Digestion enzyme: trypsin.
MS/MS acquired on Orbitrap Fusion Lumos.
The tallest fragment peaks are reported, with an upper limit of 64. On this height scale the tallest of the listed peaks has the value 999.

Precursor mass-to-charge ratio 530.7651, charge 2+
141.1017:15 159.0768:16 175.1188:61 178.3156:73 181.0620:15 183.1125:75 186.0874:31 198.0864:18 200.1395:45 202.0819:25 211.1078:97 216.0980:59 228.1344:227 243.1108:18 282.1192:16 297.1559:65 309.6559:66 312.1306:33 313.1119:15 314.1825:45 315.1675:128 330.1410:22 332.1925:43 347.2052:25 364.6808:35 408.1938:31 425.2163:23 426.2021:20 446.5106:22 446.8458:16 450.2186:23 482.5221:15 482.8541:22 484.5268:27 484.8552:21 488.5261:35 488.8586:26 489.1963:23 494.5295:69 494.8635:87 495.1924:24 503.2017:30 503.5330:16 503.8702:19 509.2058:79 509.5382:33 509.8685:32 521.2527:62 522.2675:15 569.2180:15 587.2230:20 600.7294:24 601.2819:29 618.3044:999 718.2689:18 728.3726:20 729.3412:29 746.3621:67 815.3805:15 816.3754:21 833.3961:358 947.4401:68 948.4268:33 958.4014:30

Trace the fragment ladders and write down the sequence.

A neutral mass of 1059.516 Da follows from the precursor at m/z 530.7651 with charge 2+.

y series | from C-terminus | start H2O + H+ (19.018):
y1 175.1188: +156.1010 = R
y3 347.2052: +172.0864 = a gap (could be A + T, in either order)
y4 450.2186: +103.0134 = C
y5 521.2527: +71.0341 = A
y6 618.3044: +97.0517 = P
y7 746.3621: +128.0577 = Q
y8 833.3961: +87.0340 = S
y9 947.4401: +114.0440 = N
Delta (MH+ - last y): 113.08 = L/I

Stepping through the b ions from the N-terminus, beginning from a proton (1.007):
b2 228.1344: +227.1271 = a gap (could be A + R, or L/I + N, or Q + V, in either order)
b3 315.1675: +87.0331 = S
b ion 815.3805: +500.2130 = residues left unassigned
MH+ - H2O - last b ion: 227.13 = a gap (could be A + R, or L/I + N, or Q + V, in either order)

Across the two ladders, b 815.3805 to the complement of y 347.2052: 101.06 = T
Across the two ladders, b 815.3805 to the complement of y 175.1188: 71.03 = A

The peptide LNSQPACTAR is the match, with a theoretical mass of 1059.513 Da. The ladders do not distinguish L from I.

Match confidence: secure
Peak assignments:
y1 175.1188
internal SQ-H2O 198.0864
a2 200.1395
internal NS 202.0819
b2-NH3 211.1078
internal SQ 216.0980
b2 228.1344
b3-H2O 297.1559
y6++ 309.6559
internal NSQ-H2O 312.1306
b3 315.1675
internal NSQ 330.1410
y3 347.2052
y7-H2O++ 364.6808
y8-H2O++ 408.1938
b4-H2O 425.2163
b4-NH3 426.2021
y4 450.2186
y5 521.2527
b5-H2O 522.2675
y6-NH3 601.2819
y6 618.3044
y7-NH3 729.3412
y7 746.3621
b8 815.3805
y8-NH3 816.3754
y8 833.3961
y9 947.4401